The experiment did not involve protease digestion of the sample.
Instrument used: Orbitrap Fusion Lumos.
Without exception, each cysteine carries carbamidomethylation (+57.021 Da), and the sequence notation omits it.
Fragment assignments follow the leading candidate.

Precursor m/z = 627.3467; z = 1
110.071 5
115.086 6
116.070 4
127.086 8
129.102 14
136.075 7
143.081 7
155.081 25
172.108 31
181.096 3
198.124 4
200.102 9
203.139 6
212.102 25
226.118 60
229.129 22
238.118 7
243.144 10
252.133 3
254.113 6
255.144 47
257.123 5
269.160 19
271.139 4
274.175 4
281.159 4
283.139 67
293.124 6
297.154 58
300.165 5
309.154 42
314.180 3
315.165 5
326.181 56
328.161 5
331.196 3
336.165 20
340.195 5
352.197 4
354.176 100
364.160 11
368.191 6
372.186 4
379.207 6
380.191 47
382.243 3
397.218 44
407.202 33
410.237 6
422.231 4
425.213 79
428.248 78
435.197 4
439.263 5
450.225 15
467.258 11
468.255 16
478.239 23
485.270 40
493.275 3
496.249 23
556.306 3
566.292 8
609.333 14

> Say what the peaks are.
203.14 -> y2 | 274.18 -> y3 | 331.20 -> y4 | 428.25 -> y5 | 485.27 -> y6 | 556.31 -> y7 | 143.08 -> b2 | 200.10 -> b3 | 297.15 -> b4 | 354.18 -> b5 | 425.21 -> b6 | 496.25 -> b7 | 336.17 -> b5-H2O | 407.20 -> b6-H2O | 478.24 -> b7-H2O | 115.09 -> a2 | 172.11 -> a3 | 269.16 -> a4 | 326.18 -> a5 | 397.22 -> a6 | 468.26 -> a7 | 609.33 -> precursor-H2O | 127.09 -> internal-GP-CO | 155.08 -> internal-GP | 212.10 -> internal-GPG | 226.12 -> internal-AGP | 283.14 -> internal-AGPG

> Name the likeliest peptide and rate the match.
AAGPGAAL
Match confidence: 99%

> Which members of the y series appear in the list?
y2, y3, y4, y5, y6 and y7.

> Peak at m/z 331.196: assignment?
At m/z 331.196 the ion is y4, which denotes the last 4 residues (GAAL), charge 1+.